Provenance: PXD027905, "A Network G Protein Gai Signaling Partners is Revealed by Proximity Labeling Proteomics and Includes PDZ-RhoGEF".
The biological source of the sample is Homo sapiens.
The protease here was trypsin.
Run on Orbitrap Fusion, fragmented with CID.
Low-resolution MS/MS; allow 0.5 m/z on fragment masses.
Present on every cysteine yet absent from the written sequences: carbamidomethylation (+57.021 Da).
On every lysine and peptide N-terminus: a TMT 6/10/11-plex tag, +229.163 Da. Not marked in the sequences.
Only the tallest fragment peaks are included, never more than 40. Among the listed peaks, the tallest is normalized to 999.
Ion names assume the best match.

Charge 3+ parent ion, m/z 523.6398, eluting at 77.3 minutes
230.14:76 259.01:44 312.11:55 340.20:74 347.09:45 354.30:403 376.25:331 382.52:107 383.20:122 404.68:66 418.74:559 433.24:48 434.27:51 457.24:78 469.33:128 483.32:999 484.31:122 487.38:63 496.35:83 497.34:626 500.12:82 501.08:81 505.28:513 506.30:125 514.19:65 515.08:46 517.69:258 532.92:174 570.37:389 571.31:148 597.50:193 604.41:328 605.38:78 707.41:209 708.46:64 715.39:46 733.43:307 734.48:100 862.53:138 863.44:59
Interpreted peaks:
m/z 376.25: y1
m/z 505.28: y2
m/z 604.41: y3
m/z 733.43: y4
m/z 862.53: y5
m/z 500.12: y6++
m/z 457.24: b2
m/z 570.37: b3
m/z 707.41: b4
m/z 354.30: b4++
m/z 418.74: b5++
m/z 483.32: b6++
m/z 532.92: b7++
m/z 597.50: b8++
m/z 487.38: y2-H2O
m/z 715.39: y4-H2O
m/z 517.69: precursor-H2O+++
m/z 506.30: y2 M+1
m/z 571.31: b3 M+1
m/z 605.38: y3 M+1
m/z 708.46: b4 M+1
m/z 734.48: y4 M+1
m/z 863.44: y5 M+1
Proposed sequence: NIIHEEVEK
How sure: confident, 99%
Formula: C64[13C]8H119N15[15N]2O21
Precursor mass error: +0.0 ppm
Share of listed intensity explained: 75%
Bond coverage: 7 of 8
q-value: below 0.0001
From protein: Interferon-induced GTP-binding protein Mx2 (MX2, P20592)
Residues: 474-482
Species: Homo sapiens
Precursor neutral mass: 1567.898 Da